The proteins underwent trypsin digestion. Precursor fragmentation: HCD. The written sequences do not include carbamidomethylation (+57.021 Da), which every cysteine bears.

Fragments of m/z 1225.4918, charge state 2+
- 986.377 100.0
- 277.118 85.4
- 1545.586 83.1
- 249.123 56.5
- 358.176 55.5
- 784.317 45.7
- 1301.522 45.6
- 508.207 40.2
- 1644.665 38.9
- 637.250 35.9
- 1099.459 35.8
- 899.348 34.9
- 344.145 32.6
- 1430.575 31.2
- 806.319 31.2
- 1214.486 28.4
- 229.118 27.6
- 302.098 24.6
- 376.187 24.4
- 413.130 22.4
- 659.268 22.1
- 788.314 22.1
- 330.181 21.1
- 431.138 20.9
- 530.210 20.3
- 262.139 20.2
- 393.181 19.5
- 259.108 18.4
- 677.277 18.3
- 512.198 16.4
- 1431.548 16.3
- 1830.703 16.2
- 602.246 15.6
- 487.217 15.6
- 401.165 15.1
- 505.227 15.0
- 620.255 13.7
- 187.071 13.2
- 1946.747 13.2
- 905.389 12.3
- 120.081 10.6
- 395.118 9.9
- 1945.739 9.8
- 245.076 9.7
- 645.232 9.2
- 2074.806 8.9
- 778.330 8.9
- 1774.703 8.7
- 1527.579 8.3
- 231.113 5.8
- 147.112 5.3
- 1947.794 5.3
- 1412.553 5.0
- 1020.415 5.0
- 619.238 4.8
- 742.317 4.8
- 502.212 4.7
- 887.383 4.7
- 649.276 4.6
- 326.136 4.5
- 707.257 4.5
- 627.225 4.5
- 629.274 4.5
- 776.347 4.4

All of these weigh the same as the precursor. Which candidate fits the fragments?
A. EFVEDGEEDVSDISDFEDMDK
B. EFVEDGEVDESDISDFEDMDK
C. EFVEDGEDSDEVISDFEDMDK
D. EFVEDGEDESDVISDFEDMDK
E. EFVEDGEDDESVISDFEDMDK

The answer is B.

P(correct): 99%
Fragment matches:
147.112,y1
262.139,y2
393.181,y3
508.207,y4
637.250,y5
784.317,y6
899.348,y7
986.377,y8
1099.459,y9
1214.486,y10
1301.522,y11
1545.586,y13
1644.665,y14
1945.739,y17
2074.806,y18
277.118,b2
376.187,b3
505.227,b4
620.255,b5
677.277,b6
806.319,b7
905.389,b8
1020.415,b9
619.238,y5-H2O
1412.553,y12-H2O
1527.579,y13-H2O
259.108,b2-H2O
358.176,b3-H2O
487.217,b4-H2O
602.246,b5-H2O
659.268,b6-H2O
788.314,b7-H2O
887.383,b8-H2O
249.123,a2
778.330,a7
187.071,int. GE
229.118,int. VE
245.076,int. ED
302.098,int. EDG
326.136,int. VED-H2O
344.145,int. VED
401.165,int. VEDG
431.138,int. EDGE
120.081,imm F
1946.747,y17 13C